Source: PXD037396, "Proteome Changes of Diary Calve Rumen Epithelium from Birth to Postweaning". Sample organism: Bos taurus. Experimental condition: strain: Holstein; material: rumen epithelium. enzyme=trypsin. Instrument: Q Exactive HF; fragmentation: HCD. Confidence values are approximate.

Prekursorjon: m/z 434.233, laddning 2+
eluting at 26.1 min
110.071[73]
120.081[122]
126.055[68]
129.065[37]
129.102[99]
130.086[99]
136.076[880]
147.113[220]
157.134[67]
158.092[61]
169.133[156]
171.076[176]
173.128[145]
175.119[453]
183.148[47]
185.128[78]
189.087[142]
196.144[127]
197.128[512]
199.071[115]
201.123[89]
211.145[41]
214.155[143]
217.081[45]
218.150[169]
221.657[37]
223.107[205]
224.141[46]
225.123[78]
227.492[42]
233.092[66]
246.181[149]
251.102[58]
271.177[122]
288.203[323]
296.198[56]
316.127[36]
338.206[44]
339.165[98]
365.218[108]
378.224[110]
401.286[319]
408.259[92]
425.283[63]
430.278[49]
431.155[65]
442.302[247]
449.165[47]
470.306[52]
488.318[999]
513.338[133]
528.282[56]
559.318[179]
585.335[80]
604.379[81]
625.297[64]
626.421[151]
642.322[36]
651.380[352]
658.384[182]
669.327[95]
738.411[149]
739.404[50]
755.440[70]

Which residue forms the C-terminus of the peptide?
R (arginine).

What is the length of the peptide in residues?
Residue count: 7.

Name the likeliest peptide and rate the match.
1. ESYSLLR [99%]

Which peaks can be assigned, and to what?
y1+	175.119
y2+	288.203
y3+	401.286
y4+	488.318
y5+	651.380
y6+	738.411
b2+	217.081
y1-NH3+	158.092
y2-NH3+	271.177
y4-H2O+	470.306
b2-H2O+	199.071
b4-H2O+	449.165
a2+	189.087
int(SL-CO)	173.128
int(SL)	201.123
int(SY-CO)	223.107
int(SY-H2O)	233.092
int(SY)	251.102
immonium Y	136.076